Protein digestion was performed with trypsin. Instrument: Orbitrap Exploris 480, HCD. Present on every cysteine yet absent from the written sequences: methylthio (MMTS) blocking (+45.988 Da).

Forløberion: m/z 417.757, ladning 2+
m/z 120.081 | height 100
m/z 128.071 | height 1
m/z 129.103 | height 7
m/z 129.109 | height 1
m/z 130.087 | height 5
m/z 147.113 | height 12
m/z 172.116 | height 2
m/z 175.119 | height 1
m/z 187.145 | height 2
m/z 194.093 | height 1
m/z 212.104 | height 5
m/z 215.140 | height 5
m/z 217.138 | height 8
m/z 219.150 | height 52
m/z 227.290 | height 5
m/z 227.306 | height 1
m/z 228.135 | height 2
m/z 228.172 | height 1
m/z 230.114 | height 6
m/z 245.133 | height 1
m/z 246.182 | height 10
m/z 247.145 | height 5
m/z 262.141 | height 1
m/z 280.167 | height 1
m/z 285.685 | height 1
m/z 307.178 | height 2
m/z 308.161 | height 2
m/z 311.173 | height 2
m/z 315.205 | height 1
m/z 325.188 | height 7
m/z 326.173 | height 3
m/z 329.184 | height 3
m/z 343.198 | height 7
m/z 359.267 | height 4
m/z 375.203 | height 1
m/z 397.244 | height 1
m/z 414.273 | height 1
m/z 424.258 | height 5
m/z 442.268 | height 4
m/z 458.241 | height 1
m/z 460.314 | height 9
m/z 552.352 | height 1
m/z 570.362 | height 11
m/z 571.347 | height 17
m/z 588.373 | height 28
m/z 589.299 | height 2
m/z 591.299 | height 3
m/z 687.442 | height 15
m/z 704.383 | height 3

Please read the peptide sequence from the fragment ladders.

The neutral mass is 833.499 Da for the 2+ precursor at m/z 417.757.

y series, C-terminal residue first, counted from water plus a proton (19.018):
y1 147.113: +128.095 = K
y2 246.182: +99.069 = V
y3 359.267: +113.085 = L/I
y4 460.314: +101.047 = T
y5 588.373: +128.059 = Q
y6 687.442: +99.069 = V
Interval from the last y ion to the full peptide (MH+): 147.06 = F

b series | from N-terminus | start H+ (1.007):
b2 247.145: +246.138 = perhaps F + V (order unknown)
b3 375.203: +128.058 = Q

Matched to FVQTIVK, 833.501 Da calc. The steps do not tell L from I, so the letters chosen there are not shown by the ladders.

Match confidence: 99%
Ions assigned: 147.113 = y1; 246.182 = y2; 359.267 = y3; 460.314 = y4; 588.373 = y5; 687.442 = y6; 247.145 = b2; 375.203 = b3; 129.103 = y1-H2O; 130.087 = y1-NH3; 228.172 = y2-H2O; 570.362 = y5-H2O; 571.347 = y5-NH3; 285.685 = y5-H2O(2+); 458.241 = b4-H2O; 219.150 = a2; 187.145 = internal TI-CO; 212.104 = internal QT-H2O; 215.140 = internal TI; 228.135 = internal VQ; 230.114 = internal QT; 311.173 = internal VQT-H2O; 325.188 = internal QTI-H2O; 329.184 = internal VQT; 343.198 = internal QTI; 442.268 = internal VQTI; 120.081 = F immonium